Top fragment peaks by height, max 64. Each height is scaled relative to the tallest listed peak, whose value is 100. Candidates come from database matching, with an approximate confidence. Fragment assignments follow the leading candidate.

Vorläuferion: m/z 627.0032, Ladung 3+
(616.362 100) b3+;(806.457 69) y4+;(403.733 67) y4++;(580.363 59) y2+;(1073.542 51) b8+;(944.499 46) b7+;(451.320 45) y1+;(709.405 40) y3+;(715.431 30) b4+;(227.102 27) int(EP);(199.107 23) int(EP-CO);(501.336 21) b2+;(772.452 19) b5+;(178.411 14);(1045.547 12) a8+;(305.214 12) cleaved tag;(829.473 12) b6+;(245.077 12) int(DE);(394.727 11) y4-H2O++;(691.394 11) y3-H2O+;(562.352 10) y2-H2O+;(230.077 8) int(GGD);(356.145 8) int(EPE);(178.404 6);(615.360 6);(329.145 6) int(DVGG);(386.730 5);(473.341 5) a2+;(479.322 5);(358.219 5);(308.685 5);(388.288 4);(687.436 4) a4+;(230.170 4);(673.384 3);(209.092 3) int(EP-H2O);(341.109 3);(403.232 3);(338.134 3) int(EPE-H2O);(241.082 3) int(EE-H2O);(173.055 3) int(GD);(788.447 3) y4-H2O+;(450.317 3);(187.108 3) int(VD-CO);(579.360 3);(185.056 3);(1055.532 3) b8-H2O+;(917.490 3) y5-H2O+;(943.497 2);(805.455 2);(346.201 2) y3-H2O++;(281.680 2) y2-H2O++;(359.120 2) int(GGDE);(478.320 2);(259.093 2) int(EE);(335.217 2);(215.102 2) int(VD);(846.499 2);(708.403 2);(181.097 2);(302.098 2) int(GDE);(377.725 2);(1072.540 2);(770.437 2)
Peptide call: (tmtpro)-PVDVGGDEPEEK(tmtpro) (confidence 99%)
Elemental formula: C69[13C]14H133N15[15N]4O29
Theoretical neutral mass: 1877.9868 Da
Precursor mass error: +0.5 ppm
Backbone bonds with an ion: 10 of 11
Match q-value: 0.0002
Protein's organism: Homo sapiens
Neutral mass: 1877.988 Da
Order taken from the database: P1-V2

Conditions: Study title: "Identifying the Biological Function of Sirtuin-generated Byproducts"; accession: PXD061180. In terms of species, the sample is from Homo sapiens. Sample conditions: strain: HCT116; material: cell lysate; extract: soluble fraction after 48-58 °C heat gradient; multiplexed treatments: water control, O-acetyl-ADP-ribose, ADP-ribose, nicotinamide, NAD, AMP (1 mM each). Enzyme used for proteolysis: trypsin. How were the spectra acquired? On Orbitrap Fusion Lumos, using HCD.